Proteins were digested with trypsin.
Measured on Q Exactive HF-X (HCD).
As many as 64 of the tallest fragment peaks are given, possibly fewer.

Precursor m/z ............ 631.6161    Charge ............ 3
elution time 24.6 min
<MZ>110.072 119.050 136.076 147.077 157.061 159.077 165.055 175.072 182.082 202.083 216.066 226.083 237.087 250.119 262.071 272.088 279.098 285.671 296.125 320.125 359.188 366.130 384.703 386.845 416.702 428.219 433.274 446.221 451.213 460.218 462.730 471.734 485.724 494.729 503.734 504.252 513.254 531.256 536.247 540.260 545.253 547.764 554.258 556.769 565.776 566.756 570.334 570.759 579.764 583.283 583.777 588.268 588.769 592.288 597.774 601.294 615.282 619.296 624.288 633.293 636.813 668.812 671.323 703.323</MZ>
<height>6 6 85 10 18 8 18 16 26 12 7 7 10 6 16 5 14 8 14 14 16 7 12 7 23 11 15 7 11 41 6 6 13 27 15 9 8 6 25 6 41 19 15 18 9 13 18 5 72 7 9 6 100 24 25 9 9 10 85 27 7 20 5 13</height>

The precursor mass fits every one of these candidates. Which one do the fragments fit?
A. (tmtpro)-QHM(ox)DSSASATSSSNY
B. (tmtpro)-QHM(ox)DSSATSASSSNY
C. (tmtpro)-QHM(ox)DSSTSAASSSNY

C.

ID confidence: 99%
Fragment ions: 588.769 [b8-H2O++], 624.288 [b9-H2O++], 136.076 [immonium Y], 545.253 [b7-H2O++], 460.218 [b5++], 494.729 [b6-H2O++], 633.293 [b9++], 182.082 [y1+], 597.774 [b8++], 416.702 [b4++], 668.812 [b10++], 157.061 [int(SS-H2O)], 570.334 [b2+], 359.188 [b3++], 175.072 [int(SS)], 554.258 [b7++], 503.734 [b6++], 433.274 [b1+], 296.125 [y2+], 279.098 [y2-NH3+], 703.323 [b11-H2O++], 202.083 [int(SN)], 451.213 [b5-H2O++], 147.077 [int(SS-CO)], 159.077 [int(SA)], 285.671 [b2++], 366.130 [y3-NH3+], 110.072 [immonium H]